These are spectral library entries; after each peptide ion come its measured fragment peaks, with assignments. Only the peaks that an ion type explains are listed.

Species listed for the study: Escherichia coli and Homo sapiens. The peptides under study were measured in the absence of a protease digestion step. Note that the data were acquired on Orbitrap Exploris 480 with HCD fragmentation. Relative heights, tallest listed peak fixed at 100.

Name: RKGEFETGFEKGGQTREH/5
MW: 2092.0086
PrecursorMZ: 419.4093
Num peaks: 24
110.071 35 Imm-H
120.081 100 Imm-F
156.077 26 y1
186.088 12 internal GQ
249.123 11 internal EF-CO
277.118 9 internal EF
392.689 40 y7++
415.808 25 prec-H2O^5
415.873 9 y11+++
416.007 32 prec-NH3^5
416.206 22 b7-NH3++
444.219 12 b8-H2O++
449.554 11 y12+++
453.226 20 b8++
456.736 27 y8++
471.268 15 b4
512.249 11 y9-H2O++
521.259 14 y9++
542.269 14 y4
623.302 14 y11++
673.827 8 y12++
674.332 9 y12++ M+1
784.371 25 y7
905.449 14 b8
Est. probability: 99%

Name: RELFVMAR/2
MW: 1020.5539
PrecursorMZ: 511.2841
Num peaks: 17
112.087 14 Imm-R-NH3
120.081 26 Imm-F
157.110 14 y1-H2O
158.092 16 y1-NH3
175.119 75 y1
229.130 19 y2-NH3
502.772 100 prec-NH3++
546.304 17 b4
617.378 12 a5
623.334 21 y5
645.371 40 b5
736.418 35 y6
748.416 13 a6
776.413 36 b6
819.458 26 a7
847.450 30 b7
865.460 44 y7
Est. probability: 99%